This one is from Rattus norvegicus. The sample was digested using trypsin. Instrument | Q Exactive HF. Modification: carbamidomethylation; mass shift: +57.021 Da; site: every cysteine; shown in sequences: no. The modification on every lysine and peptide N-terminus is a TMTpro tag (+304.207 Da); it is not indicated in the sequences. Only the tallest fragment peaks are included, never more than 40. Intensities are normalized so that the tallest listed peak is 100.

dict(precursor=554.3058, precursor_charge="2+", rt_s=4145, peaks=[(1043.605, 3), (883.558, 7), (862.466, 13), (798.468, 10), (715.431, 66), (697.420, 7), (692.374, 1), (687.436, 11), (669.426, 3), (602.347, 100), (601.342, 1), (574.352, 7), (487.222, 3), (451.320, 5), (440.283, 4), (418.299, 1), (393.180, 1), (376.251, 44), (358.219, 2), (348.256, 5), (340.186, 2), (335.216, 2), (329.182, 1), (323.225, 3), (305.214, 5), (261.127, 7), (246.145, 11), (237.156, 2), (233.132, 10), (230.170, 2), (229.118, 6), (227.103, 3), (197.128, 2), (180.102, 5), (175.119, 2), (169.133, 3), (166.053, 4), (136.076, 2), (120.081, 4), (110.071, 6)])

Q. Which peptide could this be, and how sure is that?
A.
  APEIM(ox)LN | high

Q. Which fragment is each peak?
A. 227.103 is internal PE; 229.118 is y_2-NH3; 233.132 is internal IM(ox)-CO; 246.145 is y_2; 261.127 is internal IM(ox); 305.214 is intact tag; 329.182 is y_3-CH4SO; 340.186 is internal PEI; 348.256 is a_1; 376.251 is b_1; 393.180 is y_3; 487.222 is internal PEIM(ox); 574.352 is a_3; 602.347 is b_3; 687.436 is a_4; 697.420 is b_4-H2O; 715.431 is b_4; 798.468 is b_5-CH4SO; 862.466 is b_5

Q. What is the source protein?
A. Mitogen-activated protein kinase 14 (Mapk14, P70618), residues 190 to 196 (not unique: other genes encoding it, 4).

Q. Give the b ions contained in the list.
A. b1, b3, b4 and b5.